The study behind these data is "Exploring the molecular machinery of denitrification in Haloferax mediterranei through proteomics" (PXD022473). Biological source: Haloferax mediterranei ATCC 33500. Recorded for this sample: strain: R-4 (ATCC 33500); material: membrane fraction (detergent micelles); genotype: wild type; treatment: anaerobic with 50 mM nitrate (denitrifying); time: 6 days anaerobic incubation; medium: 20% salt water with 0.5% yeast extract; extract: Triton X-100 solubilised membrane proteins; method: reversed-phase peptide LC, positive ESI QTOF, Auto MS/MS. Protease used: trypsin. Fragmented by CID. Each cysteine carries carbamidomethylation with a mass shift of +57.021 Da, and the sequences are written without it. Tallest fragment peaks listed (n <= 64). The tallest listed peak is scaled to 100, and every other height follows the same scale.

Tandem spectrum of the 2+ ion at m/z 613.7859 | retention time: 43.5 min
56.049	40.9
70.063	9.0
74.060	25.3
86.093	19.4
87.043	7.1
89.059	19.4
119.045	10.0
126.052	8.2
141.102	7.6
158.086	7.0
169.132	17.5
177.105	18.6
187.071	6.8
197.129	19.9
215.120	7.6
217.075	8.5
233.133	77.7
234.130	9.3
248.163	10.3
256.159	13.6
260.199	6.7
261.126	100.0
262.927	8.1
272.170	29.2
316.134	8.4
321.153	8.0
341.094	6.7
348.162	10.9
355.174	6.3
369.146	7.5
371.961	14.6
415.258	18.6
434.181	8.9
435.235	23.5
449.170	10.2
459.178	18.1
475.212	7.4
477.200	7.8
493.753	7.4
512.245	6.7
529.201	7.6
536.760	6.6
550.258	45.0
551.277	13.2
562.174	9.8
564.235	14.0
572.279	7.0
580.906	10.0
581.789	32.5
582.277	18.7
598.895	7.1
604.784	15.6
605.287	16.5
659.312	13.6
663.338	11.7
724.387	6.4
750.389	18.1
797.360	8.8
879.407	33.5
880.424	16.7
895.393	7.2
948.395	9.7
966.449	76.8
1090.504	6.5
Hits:
  M[+15.9949]LSESIDYPR	confident
PTMs: oxidation on M1; Formula: C52H83N13O19S; Mass error: -6.2 ppm; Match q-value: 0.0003; Organism: Haloferax mediterranei; Observed mass: 1225.557 Da
Assignments:
272.170	y2
435.235	y3
550.258	y4
663.338	y5
750.389	y6
879.407	y7
966.449	y8
261.126	b2
348.162	b3
477.200	b4
564.235	b5
475.212	y8-17(2+)
197.129	b2-64
659.312	b6-18
233.133	a2
581.789	precursor-64(2+)
604.784	precursor-18(2+)
605.287	precursor-17(2+)
70.063	imm. P
86.093	imm. L/I